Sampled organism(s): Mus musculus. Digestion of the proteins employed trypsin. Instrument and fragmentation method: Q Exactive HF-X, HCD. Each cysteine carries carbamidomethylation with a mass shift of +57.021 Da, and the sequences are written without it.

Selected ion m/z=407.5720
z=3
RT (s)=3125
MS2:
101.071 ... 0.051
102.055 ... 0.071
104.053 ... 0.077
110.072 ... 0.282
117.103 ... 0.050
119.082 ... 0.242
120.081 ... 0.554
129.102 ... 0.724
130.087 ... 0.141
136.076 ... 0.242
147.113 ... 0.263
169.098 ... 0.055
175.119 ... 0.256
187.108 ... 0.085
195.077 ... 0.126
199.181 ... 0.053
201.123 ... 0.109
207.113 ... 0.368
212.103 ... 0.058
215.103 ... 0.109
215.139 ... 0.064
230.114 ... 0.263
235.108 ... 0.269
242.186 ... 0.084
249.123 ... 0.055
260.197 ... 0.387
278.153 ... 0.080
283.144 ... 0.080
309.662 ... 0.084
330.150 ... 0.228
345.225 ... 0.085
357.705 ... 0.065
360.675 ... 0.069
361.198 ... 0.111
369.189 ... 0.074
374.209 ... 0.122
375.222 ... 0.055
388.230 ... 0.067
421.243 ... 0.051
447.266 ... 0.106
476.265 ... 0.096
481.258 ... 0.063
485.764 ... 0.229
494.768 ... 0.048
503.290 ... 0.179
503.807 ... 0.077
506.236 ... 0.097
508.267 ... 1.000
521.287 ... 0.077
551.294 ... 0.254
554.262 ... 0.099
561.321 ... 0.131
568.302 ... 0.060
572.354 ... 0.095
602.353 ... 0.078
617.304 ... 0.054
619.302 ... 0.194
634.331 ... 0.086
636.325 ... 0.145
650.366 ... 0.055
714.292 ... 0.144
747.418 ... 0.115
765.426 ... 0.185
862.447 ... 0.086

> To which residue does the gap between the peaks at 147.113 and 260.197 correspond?
The gap amounts to 113.084; the matching residue is leucine or isoleucine (L/I) at residue mass 113.084.

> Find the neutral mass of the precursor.
1219.694 Da, i.e. (m/z − 1.00728) × 3.

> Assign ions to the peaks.
129.10 y1-H2O; 260.20 y2; 110.07 immonium H; 147.11 y1; 765.43 y7; 130.09 y1-NH3; 561.32 y10²⁺; 374.21 b7²⁺; 747.42 b7; 215.10 b2; 447.27 y8²⁺; 187.11 a2; 242.19 y2-H2O; 503.81 y9²⁺; 481.26 b9²⁺; 375.22 y3

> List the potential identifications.
VDLKGPHVDLK, 99%